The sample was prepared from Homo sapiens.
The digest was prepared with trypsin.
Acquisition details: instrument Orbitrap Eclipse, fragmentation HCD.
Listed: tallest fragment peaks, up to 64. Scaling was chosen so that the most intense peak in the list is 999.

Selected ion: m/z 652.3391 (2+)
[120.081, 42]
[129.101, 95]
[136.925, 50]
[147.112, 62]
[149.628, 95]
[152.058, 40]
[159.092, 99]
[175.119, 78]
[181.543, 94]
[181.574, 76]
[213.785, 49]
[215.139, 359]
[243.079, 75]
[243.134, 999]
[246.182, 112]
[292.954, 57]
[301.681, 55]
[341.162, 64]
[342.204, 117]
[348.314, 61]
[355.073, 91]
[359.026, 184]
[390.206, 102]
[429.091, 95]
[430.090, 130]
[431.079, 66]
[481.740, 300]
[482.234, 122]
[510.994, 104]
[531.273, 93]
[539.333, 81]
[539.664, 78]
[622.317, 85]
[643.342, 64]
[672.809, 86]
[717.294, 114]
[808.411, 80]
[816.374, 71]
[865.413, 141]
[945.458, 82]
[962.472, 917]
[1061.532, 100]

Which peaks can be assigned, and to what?
147.112 [y_1 +K] | 246.182 [y_2 +V] | 622.317 [y_5 +FND] | 808.411 [y_6 +W] | 865.413 [y_7 +G] | 962.472 [y_8 +P] | 481.740 [y_8++] | 1061.532 [y_9 +V] | 531.273 [y_9++] | 243.134 [b_2 +IE] | 342.204 [b_3 +V] | 129.101 [y_1-H2O] | 945.458 [y_8-NH3] | 215.139 [a_2] | 643.342 [prec-H2O++] | 341.162 [int. PGW] | 717.294 [int. PGWFND] | 120.081 [F immonium] | 159.092 [W immonium]

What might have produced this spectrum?
IEVPGWFNDVK 0.99

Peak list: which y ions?
y1, y2, y5, y6, y7, y8 and y9.

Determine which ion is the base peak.
At m/z 243.134 the ion is b_2, which denotes the first 2 residues (IE), charge 1+.